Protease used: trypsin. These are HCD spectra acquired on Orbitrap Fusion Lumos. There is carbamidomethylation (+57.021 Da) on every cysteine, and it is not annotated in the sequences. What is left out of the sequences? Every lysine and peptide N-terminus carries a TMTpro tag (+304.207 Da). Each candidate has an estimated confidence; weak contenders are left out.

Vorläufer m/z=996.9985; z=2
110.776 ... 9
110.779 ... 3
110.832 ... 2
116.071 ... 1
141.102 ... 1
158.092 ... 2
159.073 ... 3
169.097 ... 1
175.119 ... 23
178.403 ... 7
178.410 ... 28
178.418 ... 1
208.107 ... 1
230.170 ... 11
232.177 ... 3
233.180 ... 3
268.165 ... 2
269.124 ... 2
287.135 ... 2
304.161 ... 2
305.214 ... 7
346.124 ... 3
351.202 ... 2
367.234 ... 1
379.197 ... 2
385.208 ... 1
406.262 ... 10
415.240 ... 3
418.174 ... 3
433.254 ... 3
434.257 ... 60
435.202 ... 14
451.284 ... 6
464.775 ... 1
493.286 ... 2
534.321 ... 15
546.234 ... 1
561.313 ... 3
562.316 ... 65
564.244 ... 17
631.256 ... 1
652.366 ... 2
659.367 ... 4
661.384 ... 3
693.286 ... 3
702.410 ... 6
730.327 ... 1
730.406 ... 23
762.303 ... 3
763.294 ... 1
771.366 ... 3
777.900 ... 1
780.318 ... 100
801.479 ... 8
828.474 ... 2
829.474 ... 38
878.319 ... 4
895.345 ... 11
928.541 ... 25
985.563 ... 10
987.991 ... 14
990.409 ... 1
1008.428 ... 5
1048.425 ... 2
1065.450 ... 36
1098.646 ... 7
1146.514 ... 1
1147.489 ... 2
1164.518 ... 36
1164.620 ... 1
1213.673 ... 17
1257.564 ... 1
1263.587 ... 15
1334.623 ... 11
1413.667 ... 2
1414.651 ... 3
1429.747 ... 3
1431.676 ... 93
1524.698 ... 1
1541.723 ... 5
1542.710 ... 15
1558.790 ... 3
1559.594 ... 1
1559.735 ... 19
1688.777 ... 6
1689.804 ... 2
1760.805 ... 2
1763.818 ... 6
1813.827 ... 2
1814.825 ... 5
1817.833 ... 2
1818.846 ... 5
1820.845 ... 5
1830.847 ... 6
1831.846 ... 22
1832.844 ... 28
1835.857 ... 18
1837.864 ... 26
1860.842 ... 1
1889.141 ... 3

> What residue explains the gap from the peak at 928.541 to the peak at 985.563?
The residue mass of glycine (G) is 57.021, which matches the gap of 57.022.

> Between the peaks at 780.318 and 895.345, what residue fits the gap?
They sit 115.027 apart, and that matches aspartate (D) (residue mass 115.027).

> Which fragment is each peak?
141.102 = PA-CO internal, 158.092 = y1-NH3, 169.097 = PA internal, 175.119 = y1, 268.165 = PAV internal, 287.135 = y2-NH3, 304.161 = y2, 305.214 = whole tag, 346.124 = SEE internal, 367.234 = PAVV internal, 385.208 = VGLD internal, 406.262 = a1, 418.174 = y3-NH3, 434.257 = b1, 435.202 = y3, 534.321 = a2, 546.234 = y4-H2O, 562.316 = b2, 564.244 = y4, 659.367 = b3, 693.286 = y5, 702.410 = a4, 730.406 = b4, 762.303 = y6-H2O, 763.294 = y6-NH3, 771.366 = y14-H2O 2+, 780.318 = y6, 801.479 = a5, 829.474 = b5, 878.319 = y7-NH3, 895.345 = y7, 928.541 = b6, 985.563 = b7, 987.991 = prec-H2O 2+, 990.409 = y8-H2O, 1008.428 = y8, 1048.425 = y9-NH3, 1065.450 = y9, 1098.646 = b8, 1146.514 = y10-H2O, 1147.489 = y10-NH3, 1164.518 = y10, 1213.673 = b9, 1263.587 = y11, 1334.623 = y12, 1413.667 = y13-H2O, 1414.651 = y13-NH3, 1429.747 = b11, 1431.676 = y13, 1541.723 = y14-H2O, 1542.710 = y14-NH3, 1558.790 = b12, 1559.735 = y14

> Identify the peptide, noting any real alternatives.
  EQPAVVGLDSEEMER, 0.99

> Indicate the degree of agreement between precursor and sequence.
The calculated m/z is 996.9970, so the error is +1.5 ppm.

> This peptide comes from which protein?
mRNA-decapping enzyme 1A (DCP1A, Q9NPI6), residues 230 to 244.

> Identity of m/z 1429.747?
Peak m/z 1429.747 -> b11: the first 11 residues (EQPAVVGLDSE), charge 1+.